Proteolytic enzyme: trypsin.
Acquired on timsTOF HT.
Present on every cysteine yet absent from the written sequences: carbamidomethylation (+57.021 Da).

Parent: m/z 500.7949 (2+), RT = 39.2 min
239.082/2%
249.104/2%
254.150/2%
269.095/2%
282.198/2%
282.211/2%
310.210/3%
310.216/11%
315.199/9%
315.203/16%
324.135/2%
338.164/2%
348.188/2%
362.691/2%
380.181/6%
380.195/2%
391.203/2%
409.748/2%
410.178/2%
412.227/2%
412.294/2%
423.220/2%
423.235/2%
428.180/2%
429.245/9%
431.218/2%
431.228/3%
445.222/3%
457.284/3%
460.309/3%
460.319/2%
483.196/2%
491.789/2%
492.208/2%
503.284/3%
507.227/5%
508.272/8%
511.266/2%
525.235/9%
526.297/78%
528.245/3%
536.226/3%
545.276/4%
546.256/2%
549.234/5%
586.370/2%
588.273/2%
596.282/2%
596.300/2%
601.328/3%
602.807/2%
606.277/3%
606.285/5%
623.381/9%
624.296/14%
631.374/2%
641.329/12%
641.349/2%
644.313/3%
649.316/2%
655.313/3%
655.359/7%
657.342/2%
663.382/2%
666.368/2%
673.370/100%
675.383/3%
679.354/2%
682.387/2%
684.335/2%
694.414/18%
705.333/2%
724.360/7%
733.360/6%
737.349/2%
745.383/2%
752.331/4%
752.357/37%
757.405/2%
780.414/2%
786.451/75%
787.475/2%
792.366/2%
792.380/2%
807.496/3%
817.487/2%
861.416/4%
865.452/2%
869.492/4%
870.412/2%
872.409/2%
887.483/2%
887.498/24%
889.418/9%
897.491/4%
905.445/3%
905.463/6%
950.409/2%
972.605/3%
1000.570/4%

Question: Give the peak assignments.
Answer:
b3-H2O 310.210
y3 315.203
int(PNPA) 380.195
y4 429.245
b4-H2O 457.284
p-H2O++ 491.789
y5 526.297
y6 673.370
y7 786.451
y8-H2O 869.492
y8 887.498

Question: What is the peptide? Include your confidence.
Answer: LTIFPNPAK (prob. 0.99)

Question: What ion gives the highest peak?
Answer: The identity of the m/z 673.370 peak is y6: the last 6 residues (FPNPAK), charge 1+.